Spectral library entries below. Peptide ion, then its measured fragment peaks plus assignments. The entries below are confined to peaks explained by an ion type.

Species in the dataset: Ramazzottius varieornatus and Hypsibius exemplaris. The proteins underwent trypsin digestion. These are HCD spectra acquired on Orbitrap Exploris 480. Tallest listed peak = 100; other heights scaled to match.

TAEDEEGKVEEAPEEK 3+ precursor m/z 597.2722
    (173.093,100%) b(2)
    (186.125,30%) GK internal
    (245.079,24%) ED internal
    (276.157,42%) y(2)
    (316.114,24%) AED internal
    (502.251,80%) y(4)
    (558.288,26%) y(10)^2+
    (573.289,48%) y(5)
    (687.328,39%) y(12)^2+
    (744.840,25%) y(13)^2+
    (800.359,50%) y(14)-18^2+
    (809.361,61%) y(14)^2+
    (831.375,58%) y(7)
    (844.880,51%) y(15)^2+
    (930.446,45%) y(8)
Confidence: 99%

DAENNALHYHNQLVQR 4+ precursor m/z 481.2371
    (158.092,4%) y(1)-17
    (159.076,100%) a(2)
    (169.061,4%) b(2)-18
    (173.092,7%) AE-28 internal
    (175.119,15%) y(1)
    (186.086,3%) NA internal
    (187.072,23%) b(2)
    (201.088,4%) AE internal
    (226.082,9%) EN-18 internal
    (229.093,6%) NN internal
    (243.109,4%) NQ internal
    (244.092,4%) EN internal
    (251.150,6%) LH internal
    (273.135,4%) HY-28 internal
    (286.152,4%) y(2)-17
    (300.132,3%) NNA internal
    (301.132,11%) HY internal
    (303.177,13%) y(2)
    (316.111,3%) b(3)
    (322.186,3%) ALH internal
    (340.124,12%) ENN-18 internal
    (358.136,3%) ENN internal
    (398.877,3%) y(9)^3+
    (402.246,31%) y(3)
    (414.216,3%) LHY internal
    (447.752,5%) y(7)^2+
    (493.252,2%) HNQL internal
    (515.331,20%) y(4)
    (529.282,8%) y(8)^2+
    (536.274,5%) y(13)^3+
    (579.288,5%) y(14)^3+
    (597.810,29%) y(9)^2+
    (643.388,9%) y(5)
    (654.351,14%) y(10)^2+
    (689.869,8%) y(11)^2+
    (738.380,4%) y(12)-17^2+
    (746.892,11%) y(12)^2+
    (757.432,21%) y(6)
    (801.871,3%) b(14)-17^2+
    (894.497,13%) y(7)
    (1057.545,12%) y(8)
    (1194.621,5%) y(9)
Confidence: 99%

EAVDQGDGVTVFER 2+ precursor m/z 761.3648
    (173.092,16%) a(2)
    (201.087,48%) b(2)
    (215.103,12%) VD internal
    (300.155,14%) b(3)
    (451.229,27%) y(3)
    (651.344,40%) y(5)
    (807.438,57%) y(7)
    (922.459,26%) y(8)
    (979.488,100%) y(9)
    (1107.554,36%) y(10)
    (1222.581,61%) y(11)
Confidence: 99%

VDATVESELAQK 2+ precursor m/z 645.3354
    (145.097,6%) AT-28 internal
    (147.113,9%) y(1)
    (173.092,11%) AT internal
    (173.129,10%) TV-28 internal
    (183.112,4%) TV-18 internal
    (187.072,4%) DA internal
    (187.108,28%) a(2)
    (200.104,2%) AQ internal
    (201.124,9%) TV internal
    (215.103,85%) b(2)
    (229.118,4%) VE internal
    (254.150,9%) ATV-18 internal
    (257.162,6%) y(2)-18
    (258.144,13%) a(3)
    (270.109,11%) DAT-18 internal
    (272.159,1%) ATV internal
    (275.172,13%) y(2)
    (286.140,29%) b(3)
    (288.119,8%) DAT internal
    (298.142,1%) VES-18 internal
    (313.188,3%) LAQ internal
    (314.170,3%) ELA internal
    (316.150,2%) VES internal
    (329.181,2%) y(3)-17
    (330.166,6%) TVE internal
    (346.124,3%) ESE internal
    (346.208,27%) y(3)
    (359.193,4%) a(4)
    (369.177,44%) b(4)-18
    (387.188,19%) b(4)
    (401.205,4%) ATVE internal
    (445.191,2%) VESE internal
    (452.241,2%) y(8)^2+
    (458.260,3%) a(5)
    (459.292,17%) y(4)
    (468.246,10%) b(5)-18
    (486.255,4%) b(5)
    (493.761,3%) y(9)-18^2+
    (502.771,2%) y(9)^2+
    (529.279,5%) y(10)-18^2+
    (586.799,4%) y(11)-18^2+
    (588.337,9%) y(5)
    (597.289,2%) b(6)-18
    (636.332,3%) precursor-18^2+
    (675.368,46%) y(6)
    (684.318,2%) b(7)-18
    (786.403,12%) y(7)-18
    (804.411,100%) y(7)
    (903.479,68%) y(8)
    (986.517,4%) y(9)-18
    (1004.528,42%) y(9)
    (1057.562,5%) y(10)-18
    (1075.565,33%) y(10)
    (1173.566,4%) y(11)-17
    (1190.592,29%) y(11)
Confidence: 99%

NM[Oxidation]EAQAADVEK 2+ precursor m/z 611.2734
    (129.102,18%) y(1)-18
    (130.087,19%) y(1)-17
    (147.113,22%) y(1)
    (198.087,23%) b(2)-64
    (245.060,22%) b(2)-17
    (258.145,28%) y(2)-18
    (262.086,97%) b(2)
    (276.156,32%) y(2)
    (327.130,18%) b(3)-64
    (348.123,11%) M[Oxidation]EA internal
    (375.225,28%) y(3)
    (391.128,40%) b(3)
    (462.165,15%) b(4)
    (490.251,31%) y(4)
    (554.248,18%) y(10)^2+
    (561.289,30%) y(5)
    (579.273,10%) precursor-64^2+
    (632.324,74%) y(6)
    (743.363,40%) y(7)-17
    (760.384,54%) y(7)
    (831.421,95%) y(8)
    (942.447,18%) y(9)-18
    (943.430,13%) y(9)-17
    (960.465,100%) y(9)
Confidence: 99%